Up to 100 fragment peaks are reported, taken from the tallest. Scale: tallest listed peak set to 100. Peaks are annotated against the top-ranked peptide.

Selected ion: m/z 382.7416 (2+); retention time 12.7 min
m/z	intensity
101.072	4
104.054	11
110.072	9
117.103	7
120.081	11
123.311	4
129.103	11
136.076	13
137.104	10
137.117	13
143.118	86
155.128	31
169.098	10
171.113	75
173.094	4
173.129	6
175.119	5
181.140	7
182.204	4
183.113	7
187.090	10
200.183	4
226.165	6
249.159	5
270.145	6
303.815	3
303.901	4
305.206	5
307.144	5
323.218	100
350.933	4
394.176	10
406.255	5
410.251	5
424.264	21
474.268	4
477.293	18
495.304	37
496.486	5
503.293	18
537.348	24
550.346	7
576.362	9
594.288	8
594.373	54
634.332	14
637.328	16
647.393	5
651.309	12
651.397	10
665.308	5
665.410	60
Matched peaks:
155.13  y1
226.17  y2
323.22  y3
424.26  y4
495.30  y5
594.37  y6
665.41  y7
171.11  b2
137.12  y1-H2O
305.21  y3-H2O
406.26  y4-H2O
477.29  y5-H2O
576.36  y6-H2O
647.39  y7-H2O
143.12  a2
169.10  int. PA
173.09  int. AT
270.15  int. ATP
Best candidate: VAVATPAK[Label:13C(6)15N(2)]
Chance of being right: 0.99
Mods: a heavy SILAC label on K8; Formula: C28[13C]6H61N7[15N]2O10; Share of listed intensity explained: 66%; Backbone bonds with an ion: 7 of 7; Protein: Nucleolin (NCL, P19338); Location: 72-79; Species: Homo sapiens; Neutral mass: 763.469 Da

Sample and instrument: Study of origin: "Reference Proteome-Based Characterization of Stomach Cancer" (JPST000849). Sample source (organism): Homo sapiens. Recorded for this sample: strain: MKN-74; material: cells; health: stomach cancer; fraction: fraction 7. Digested with trypsin. Instrument: Q Exactive, HCD.